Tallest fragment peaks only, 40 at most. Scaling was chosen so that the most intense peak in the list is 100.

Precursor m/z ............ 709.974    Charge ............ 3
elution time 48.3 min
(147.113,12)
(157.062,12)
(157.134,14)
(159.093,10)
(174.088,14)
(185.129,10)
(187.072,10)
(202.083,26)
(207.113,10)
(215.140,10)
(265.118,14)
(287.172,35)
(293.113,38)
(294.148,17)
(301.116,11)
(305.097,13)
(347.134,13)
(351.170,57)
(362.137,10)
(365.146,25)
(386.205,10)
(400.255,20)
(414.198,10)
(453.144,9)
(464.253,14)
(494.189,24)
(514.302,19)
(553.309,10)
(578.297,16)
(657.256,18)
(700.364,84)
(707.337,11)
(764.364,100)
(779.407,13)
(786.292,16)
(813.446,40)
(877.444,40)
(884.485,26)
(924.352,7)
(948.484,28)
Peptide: NSYEYEC[+57.0215]SFALGENIGM[+15.9949]K - 99%
Modifications: carbamidomethylation on C7 and oxidation on M17; Formula: C91H134N22O33S2; Theoretical neutral mass: 2126.8925 Da; Share of listed intensity explained: 88%; Backbone bonds with an ion: 14 of 17; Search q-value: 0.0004; Protein match: Elongation factor 3 (SMACR_03040, A0A8S8ZNZ7); Protein positions: 820-837; Species: Sordaria macrospora; Neutral mass: 2126.900 Da
Assignments:
ion	m/z
y1	147.11
int AL-CO	157.13
a2	174.09
int AL	185.13
int GE	187.07
b2	202.08
int YE-CO	265.12
y3-CH4SO	287.17
int YE	293.11
y2	294.15
int GEN	301.12
b3-H2O	347.13
y3	351.17
b3	365.15
y4-CH4SO	400.26
int LGEN	414.20
int YEC[+57.0215]	453.14
y4	464.25
b4	494.19
y5-CH4SO	514.30
y5	578.30
b5	657.26
y7-CH4SO	700.36
y6	707.34
y7	764.36
b6	786.29
y8-CH4SO	813.45
y8	877.44
y9-CH4SO	884.49
y9	948.48

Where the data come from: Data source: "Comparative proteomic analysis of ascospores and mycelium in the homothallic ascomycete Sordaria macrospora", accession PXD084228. Origin (species): Sordaria macrospora. The sample: genotype: wild type; medium: SWG medium. Cleavage enzyme: trypsin. Fragment spectra were generated by HCD and measured on Q Exactive HF.